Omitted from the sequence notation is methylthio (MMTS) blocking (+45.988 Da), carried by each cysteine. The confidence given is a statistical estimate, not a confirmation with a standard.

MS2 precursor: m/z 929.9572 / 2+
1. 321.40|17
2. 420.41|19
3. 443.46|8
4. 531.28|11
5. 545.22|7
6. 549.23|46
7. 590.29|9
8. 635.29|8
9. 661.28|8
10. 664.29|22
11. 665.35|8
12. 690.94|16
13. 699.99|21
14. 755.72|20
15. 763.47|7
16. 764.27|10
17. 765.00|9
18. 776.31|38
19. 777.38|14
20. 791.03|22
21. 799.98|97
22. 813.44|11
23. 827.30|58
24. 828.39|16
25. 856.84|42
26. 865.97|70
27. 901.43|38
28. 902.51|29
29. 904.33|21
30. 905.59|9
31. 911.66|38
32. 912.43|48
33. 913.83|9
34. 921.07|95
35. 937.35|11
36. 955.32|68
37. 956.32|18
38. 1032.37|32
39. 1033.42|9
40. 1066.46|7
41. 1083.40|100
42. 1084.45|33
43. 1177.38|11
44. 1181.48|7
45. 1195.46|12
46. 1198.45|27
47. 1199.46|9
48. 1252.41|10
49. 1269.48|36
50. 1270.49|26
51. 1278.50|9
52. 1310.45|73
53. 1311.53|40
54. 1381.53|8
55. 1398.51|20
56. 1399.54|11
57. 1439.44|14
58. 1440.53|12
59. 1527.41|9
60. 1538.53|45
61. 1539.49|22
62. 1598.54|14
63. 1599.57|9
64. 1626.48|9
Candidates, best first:
- FLAEEADKKYDEVSSK: confident
Mods: none | Chemical formula: C82H127N19O30 | Monoisotopic mass: 1857.8996 Da | Error: +0.1 ppm | Cleavages seen: 13 of 15 | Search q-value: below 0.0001 | Organism: Bemisia tabaci | Order taken from the database: F1-L2, S15-K16
Labelled peaks: y5 at 549.23; y6 at 664.29; y7 at 827.30; y8 at 955.32; y9 at 1083.40; y10 at 1198.45; y11 at 1269.48; y11 2+ at 635.29; y12 at 1398.51; y12 2+ at 699.99; y13 2+ at 764.27; y14 at 1598.54; y14 2+ at 799.98; b5 at 590.29; b6 at 661.28; b7 at 776.31; b8 at 904.33; b9 at 1032.37; b10 at 1195.46; b11 at 1310.45; b12 at 1439.44; b13 at 1538.53; b14 2+ at 813.44; y8-H2O at 937.35; y9-NH3 at 1066.46; y10-NH3 at 1181.48; y11-NH3 at 1252.41; y12-NH3 at 1381.53; b10-H2O at 1177.38; b15 2+ or y15 2+ at 856.84; parent-H2O 2+ at 921.07; y6 isotope at 665.35; b7 isotope at 777.38; y7 isotope at 828.39; y8 isotope at 956.32; b9 isotope at 1033.42; y9 isotope at 1084.45; y10 isotope at 1199.46; y11 isotope at 1270.49; b11 isotope at 1311.53; y12 isotope at 1399.54; b12 isotope at 1440.53; b13 isotope at 1539.49; y14 isotope at 1599.57

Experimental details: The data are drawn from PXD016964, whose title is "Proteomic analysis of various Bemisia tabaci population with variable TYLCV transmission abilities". Sample from Bemisia tabaci. The sample: material: whole adult insects; medium: cotton seedlings. Digestion was done with trypsin. These spectra were measured on LTQ Orbitrap Velos. Fragment masses are of low resolution, good to about 0.5 m/z.